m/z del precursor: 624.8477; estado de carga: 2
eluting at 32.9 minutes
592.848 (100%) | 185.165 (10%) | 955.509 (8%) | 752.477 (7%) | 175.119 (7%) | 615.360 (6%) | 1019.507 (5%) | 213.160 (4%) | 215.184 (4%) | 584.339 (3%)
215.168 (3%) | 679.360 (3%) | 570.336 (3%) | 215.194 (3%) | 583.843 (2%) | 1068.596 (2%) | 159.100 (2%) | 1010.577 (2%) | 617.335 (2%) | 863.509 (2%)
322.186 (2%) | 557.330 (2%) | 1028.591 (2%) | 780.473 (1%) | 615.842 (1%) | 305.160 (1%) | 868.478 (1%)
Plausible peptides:
  VLSNRPIM(ox)FR (prob. 99%)
Error: -0.0 ppm
Explained intensity: 82%
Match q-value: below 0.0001
Taxon: Homo sapiens
Measured neutral mass: 1247.681 Da
Residues the ladder does not order: V1-L2, S3-R5, P6-I7
Marked peaks: 175.12 y1; 322.19 y2; 679.36 y5; 213.16 b2; 570.34 b5; 780.47 b7; 305.16 y2-17; 615.36 y5-64; 1019.51 y8-17; 863.51 b8-64; 1010.58 b9-64; 185.17 a2; 752.48 a7; 592.85 precursor-64^2; 615.84 precursor-18^2

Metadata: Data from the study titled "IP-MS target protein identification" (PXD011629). Recorded for this sample: material: SDS-PAGE gel band of immunoprecipitate; treatment: immunoprecipitation with monoclonal antibody; extract: antibody pull-down, in-gel digest. Proteolysis was carried out with trypsin. The peptide ions were fragmented by HCD.